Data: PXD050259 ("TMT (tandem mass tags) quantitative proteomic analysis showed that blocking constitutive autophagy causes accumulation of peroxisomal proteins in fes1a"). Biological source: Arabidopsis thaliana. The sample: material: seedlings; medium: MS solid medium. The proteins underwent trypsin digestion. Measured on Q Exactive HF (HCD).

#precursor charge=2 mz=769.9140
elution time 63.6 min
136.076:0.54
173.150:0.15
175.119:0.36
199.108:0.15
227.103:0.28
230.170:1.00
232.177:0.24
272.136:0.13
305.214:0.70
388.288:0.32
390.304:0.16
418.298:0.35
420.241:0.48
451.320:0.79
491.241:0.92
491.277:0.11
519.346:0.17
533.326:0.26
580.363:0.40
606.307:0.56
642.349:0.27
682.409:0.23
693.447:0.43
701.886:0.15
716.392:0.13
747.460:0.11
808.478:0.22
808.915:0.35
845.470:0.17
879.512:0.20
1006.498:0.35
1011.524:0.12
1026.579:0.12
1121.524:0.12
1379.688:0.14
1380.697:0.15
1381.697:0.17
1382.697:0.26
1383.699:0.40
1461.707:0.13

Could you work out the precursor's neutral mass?
Applying (m/z − 1.00728) × 2 yields 1537.813 Da.

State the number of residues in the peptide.
11 residues.

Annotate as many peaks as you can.
175.119: y1 +R | 491.241: y4 +AMN | 1006.498: y9 | 1121.524: y10 +D | 418.298: b1 +(tmtpro)-I | 533.326: b2 +D | 747.460: b4 +IT | 272.136: y2-17 | 390.304: a1 | 305.214: whole tag

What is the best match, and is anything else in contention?
#1 (tmtpro)-IDITVSDAMNR (very strong)
Another precursor seems to contribute: (tmtpro)-DADK(tmtpro)MNFADIEK(tmtpro), charge 3, m/z 770.43; its peaks: 451.320: y1 | 491.277: b2 | 580.363: y2 | 606.307: b3 | 693.447: y3 | 808.478: y4 | 879.512: y5 | 1026.579: y6